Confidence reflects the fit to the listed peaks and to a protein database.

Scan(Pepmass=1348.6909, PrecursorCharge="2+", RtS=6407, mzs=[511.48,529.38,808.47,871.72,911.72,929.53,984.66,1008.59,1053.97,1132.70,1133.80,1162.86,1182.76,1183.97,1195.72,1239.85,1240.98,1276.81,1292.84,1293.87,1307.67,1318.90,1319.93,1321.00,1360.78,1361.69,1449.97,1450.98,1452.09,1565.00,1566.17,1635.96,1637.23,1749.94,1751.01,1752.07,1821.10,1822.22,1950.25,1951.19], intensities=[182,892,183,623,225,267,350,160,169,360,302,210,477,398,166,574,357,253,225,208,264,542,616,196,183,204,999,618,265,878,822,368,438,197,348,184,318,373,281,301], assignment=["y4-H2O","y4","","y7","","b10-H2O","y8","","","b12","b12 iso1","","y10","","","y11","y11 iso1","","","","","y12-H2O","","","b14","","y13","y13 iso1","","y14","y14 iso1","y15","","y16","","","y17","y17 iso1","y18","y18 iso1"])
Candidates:
1. DSTTASLAEANADLPGPTLNLDQLIR: highly likely, 90%
Molecular formula: C114H190N32O43; Precursor mass error: +0.3 ppm; Matched intensity: 69%; Stretches of unproven order: D1-A8, P17-T18, N20-D22, Q23-R26

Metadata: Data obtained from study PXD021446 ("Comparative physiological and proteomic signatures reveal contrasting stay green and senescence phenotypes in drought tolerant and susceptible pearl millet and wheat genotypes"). Species listed for the study: Triticum aestivum and [Pennisetum] glaucum subsp. monodii. Sample details: extract: total protein, SDS-PAGE pre-fractionated, in-gel tryptic digest. Protease used: trypsin. How were the spectra acquired? On LTQ Orbitrap Elite, using CID. Fragment m/z values are accurate only to about 0.5.